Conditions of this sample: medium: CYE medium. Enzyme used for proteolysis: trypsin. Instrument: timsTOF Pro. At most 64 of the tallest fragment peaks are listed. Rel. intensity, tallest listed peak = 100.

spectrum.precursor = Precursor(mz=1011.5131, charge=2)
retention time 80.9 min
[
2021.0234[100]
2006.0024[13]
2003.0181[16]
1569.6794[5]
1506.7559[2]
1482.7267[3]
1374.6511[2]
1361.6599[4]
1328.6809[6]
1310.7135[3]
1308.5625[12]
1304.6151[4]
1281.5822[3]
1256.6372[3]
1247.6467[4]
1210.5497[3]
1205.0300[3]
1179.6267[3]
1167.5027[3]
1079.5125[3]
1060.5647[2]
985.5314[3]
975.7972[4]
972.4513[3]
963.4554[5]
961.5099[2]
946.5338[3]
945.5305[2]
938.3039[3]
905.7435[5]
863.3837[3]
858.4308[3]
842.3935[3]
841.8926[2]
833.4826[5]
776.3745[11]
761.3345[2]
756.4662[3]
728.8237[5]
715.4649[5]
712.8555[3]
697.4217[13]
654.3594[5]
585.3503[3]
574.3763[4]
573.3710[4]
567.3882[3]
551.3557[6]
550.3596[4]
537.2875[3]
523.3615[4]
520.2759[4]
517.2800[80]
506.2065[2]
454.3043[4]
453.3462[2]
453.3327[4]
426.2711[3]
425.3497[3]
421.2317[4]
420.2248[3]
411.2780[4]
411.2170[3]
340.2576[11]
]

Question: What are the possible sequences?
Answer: LILLNFSGSDWC(cam)VPC(cam)IK (confidence 0.99)

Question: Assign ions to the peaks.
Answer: 340.26: b3, 420.22: y3, 425.35: a4, 453.35: b4, 454.30: ILLN internal, 517.28: y4, 550.36: b5-NH3, 567.39: b5, 697.42: b6-NH3, 776.37: y6, 841.89: y14++, 842.39: y14++ 13C, 945.53: b9, 946.53: b9 13C, 1060.56: b10, 1308.56: y11, 1569.68: y13

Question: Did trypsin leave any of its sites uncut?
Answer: None present.

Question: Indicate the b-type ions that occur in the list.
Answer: b3, b4, b5, b9 and b10.

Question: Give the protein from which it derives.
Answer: Thioredoxin-like (SAMN05444388_1257, A0A1M5W811), residues 35 to 51.

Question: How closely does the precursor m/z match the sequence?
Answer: Calculation gives m/z 1011.5130, hence an error of +0.1 ppm.